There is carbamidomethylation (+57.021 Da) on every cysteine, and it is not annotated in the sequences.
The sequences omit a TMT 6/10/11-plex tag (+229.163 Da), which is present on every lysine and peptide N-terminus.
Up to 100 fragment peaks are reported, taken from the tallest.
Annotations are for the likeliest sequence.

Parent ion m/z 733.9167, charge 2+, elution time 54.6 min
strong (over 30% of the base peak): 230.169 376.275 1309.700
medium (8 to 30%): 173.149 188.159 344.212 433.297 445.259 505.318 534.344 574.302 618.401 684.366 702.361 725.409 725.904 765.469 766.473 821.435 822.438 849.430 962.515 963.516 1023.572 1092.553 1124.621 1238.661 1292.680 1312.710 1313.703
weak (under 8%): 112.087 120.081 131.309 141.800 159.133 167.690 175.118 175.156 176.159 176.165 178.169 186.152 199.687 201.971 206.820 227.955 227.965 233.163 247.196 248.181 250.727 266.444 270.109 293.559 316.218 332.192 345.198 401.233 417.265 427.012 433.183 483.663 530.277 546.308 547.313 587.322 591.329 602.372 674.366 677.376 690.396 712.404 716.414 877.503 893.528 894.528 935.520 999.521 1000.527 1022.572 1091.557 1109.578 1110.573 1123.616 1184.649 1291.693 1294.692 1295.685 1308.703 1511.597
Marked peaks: y1 +K at 376.275, y2 +E at 505.318, y3 +I at 618.401, y4 +F at 765.469, y5 +Q at 893.528, y6 +E at 1022.572, y7 +T at 1123.616, b1 +N at 344.212, b2 +T at 445.259, b3 +E at 574.302, b4 +Q at 702.361, b5 +F at 849.430, b6 +I at 962.515, b7 +E at 1091.557, a1 at 316.218, a2 at 417.265, a3 at 546.308, a4 at 674.366, a5 at 821.435, precursor-NH3++ at 725.409, imm. F at 120.081, intact tag at 230.169
Proposed peptide: NTEQFIEK
How sure: 99%
Mods: only the fixed ones
Elemental formula: C60[13C]8H109N13[15N]2O20
Monoisotopic mass: 1465.8182 Da
Precursor mass error: +0.4 ppm
Bonds covered: 7 of 7
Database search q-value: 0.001
From protein: Myosin heavy chain 95F (jar, Q01989)
Protein positions: 589-596
Protein's organism: Drosophila melanogaster
Precursor neutral mass: 1465.819 Da

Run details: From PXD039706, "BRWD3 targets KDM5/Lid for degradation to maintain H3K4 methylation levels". The sample comes from Drosophila melanogaster. Sample details: material: embryos; time: 18-24 h after egg laying; extract: anti-HA immunoprecipitation; mixed conditions: BRWD3-HA IP and Oregon-R control IP, 3 replicates each. Proteolysis: trypsin. Which instrument and fragmentation? Orbitrap Fusion and HCD.